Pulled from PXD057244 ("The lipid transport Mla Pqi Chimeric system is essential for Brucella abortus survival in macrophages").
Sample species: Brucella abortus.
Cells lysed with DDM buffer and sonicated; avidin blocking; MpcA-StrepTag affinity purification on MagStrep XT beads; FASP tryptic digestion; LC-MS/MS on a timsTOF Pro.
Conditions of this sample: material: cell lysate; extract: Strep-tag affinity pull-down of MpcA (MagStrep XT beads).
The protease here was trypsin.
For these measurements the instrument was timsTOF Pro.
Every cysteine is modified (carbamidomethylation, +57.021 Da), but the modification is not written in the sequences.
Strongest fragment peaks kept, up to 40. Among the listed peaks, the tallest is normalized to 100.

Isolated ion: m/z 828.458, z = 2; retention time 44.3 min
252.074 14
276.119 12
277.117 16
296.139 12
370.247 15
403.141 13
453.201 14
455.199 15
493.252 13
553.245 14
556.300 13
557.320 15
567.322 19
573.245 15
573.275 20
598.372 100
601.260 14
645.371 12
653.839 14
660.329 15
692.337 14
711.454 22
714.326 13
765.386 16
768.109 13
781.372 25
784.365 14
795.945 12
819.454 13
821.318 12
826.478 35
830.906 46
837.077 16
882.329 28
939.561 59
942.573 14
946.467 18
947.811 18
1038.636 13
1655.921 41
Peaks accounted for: {"y3-NH3+": 370.247, "y5+": 598.372, "b5-NH3+": 601.260, "y6+": 711.454, "p-H2O++": 819.454, "y7+": 826.478, "y8+": 939.561, "y9+": 1038.636, "p+": 1655.921}
Assignment: FINENVLDIPNIVR
Chance of being right: 90%
Modified residues: none
Elemental formula: C75H122N20O22
Explained intensity: 38%
Bond coverage: 5 of 13
Stretches of unproven order: F1-N5, P10-R14